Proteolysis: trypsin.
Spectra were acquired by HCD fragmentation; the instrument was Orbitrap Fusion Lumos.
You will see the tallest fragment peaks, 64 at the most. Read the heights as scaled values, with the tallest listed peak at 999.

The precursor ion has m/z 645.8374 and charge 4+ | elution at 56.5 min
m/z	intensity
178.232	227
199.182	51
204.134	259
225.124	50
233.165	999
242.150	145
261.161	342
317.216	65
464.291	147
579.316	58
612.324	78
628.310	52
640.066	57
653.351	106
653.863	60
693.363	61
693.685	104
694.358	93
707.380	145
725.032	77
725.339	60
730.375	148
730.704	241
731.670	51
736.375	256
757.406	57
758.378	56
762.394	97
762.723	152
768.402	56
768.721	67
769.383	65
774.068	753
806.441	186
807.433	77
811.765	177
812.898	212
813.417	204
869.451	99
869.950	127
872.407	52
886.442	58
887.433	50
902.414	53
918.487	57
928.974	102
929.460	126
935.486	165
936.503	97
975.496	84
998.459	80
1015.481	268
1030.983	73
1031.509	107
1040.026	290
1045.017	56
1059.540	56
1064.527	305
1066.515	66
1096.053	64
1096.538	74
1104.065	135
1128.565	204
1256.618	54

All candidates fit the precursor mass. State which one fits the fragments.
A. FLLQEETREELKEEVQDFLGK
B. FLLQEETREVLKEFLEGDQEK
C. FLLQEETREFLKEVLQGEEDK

It's A: FLLQEETREELKEEVQDFLGK.

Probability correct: 99%
Peak assignments:
a2: 233.165
y19^3: 774.068
b2: 261.161
y9: 1064.527
y17^2: 1040.026
y2: 204.134
y18^3: 736.375
b9-H2O: 1128.565
y7: 806.441
y20^3: 811.765
y8: 935.486
y4: 464.291
y6: 707.380
internal LQ: 242.150
y18^2: 1104.065
y17-NH3^2: 1031.509
y11^2: 653.351
y17^3: 693.685
b15-NH3^2: 928.974
y16^2: 975.496
y3: 317.216
y5: 579.316